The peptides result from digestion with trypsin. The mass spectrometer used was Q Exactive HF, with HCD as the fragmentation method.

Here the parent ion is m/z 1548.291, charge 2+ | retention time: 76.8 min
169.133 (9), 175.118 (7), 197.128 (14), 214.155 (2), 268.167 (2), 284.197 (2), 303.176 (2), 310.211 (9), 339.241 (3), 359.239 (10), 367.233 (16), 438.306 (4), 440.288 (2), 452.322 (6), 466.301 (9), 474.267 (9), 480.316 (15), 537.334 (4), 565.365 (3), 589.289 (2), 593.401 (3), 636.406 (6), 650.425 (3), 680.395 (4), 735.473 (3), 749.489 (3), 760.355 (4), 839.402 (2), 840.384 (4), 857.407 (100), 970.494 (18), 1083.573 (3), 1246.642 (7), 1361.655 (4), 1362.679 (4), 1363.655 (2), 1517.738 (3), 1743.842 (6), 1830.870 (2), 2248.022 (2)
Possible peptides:
1. LGIPVIGVVDTNSSPEGVDYIIPGNDDAIR	90%
Theoretical neutral mass: 3094.5823 Da
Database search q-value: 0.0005
Neutral mass: 3094.567 Da
Residues the ladder does not order: L1-I3, P4-V5, D10-S13, P15-E16, G17-V18, G24-N25, A28-I29
Fragment ions: 857.41 y8, 970.49 y9, 367.23 internal GIPV, 480.32 b5, 197.13 internal PV, 359.24 y3, 169.13 internal PV-28, 310.21 internal IPV, 466.30 internal PVIGV, 474.27 y4, 175.12 y1, 1246.64 y11, 452.32 a5, 1743.84 y16, 760.36 y7, 1361.66 y12, 840.38 y8-17, 593.40 b6, 1083.57 y10, 565.37 internal PVIGVV, 1517.74 y14, 749.49 b8, 650.43 b7, 589.29 y5, 839.40 y8-18, 284.20 b3, 1830.87 y17, 268.17 internal GIP, 2248.02 y21